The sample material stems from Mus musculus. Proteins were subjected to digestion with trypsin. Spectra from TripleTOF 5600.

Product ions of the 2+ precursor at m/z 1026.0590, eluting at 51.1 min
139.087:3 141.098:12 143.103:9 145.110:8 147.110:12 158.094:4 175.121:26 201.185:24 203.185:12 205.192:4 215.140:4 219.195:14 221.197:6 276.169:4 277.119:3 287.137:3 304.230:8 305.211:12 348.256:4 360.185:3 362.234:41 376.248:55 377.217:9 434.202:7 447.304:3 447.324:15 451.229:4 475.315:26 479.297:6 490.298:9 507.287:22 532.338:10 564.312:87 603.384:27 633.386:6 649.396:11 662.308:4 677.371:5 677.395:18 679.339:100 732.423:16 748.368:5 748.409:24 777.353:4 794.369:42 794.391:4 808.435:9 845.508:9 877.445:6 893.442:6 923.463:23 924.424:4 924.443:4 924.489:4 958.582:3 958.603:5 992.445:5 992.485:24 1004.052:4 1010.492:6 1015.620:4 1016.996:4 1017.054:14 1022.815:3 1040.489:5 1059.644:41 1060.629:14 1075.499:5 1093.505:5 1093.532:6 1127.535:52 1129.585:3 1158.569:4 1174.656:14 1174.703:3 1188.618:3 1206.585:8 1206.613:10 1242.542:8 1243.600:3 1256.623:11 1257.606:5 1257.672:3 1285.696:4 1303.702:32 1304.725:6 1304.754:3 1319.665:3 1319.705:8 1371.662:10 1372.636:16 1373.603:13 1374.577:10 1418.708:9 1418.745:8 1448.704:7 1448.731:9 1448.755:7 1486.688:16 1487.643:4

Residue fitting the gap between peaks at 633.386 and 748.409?
A gap of 115.023 fits aspartate (D), residue mass 115.027.

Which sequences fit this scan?
(+304.21)-GLGTDEDTLIEILTTR
Assignment confidence: 99%
Also possible: none close

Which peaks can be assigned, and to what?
[(175.121, "y1"), (276.169, "y2"), (377.217, "y3"), (490.298, "y4"), (603.384, "y5"), (732.423, "y6"), (845.508, "y7"), (958.603, "y8"), (1059.644, "y9"), (1174.656, "y10"), (1303.702, "y11"), (1418.745, "y12"), (362.234, "b1"), (475.315, "b2"), (532.338, "b3"), (633.386, "b4"), (748.409, "b5"), (877.445, "b6"), (992.485, "b7"), (1093.532, "b8"), (1206.613, "b9"), (1319.705, "b10"), (1448.731, "b11"), (158.094, "y1-NH3"), (360.185, "y3-NH3"), (1285.696, "y11-H2O"), (1188.618, "b9-H2O"), (447.324, "a2"), (1017.054, "prec-H2O(2+)"), (305.211, "intact tag")]

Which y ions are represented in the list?
y1, y2, y3, y4, y5, y6, y7, y8, y9, y10, y11 and y12.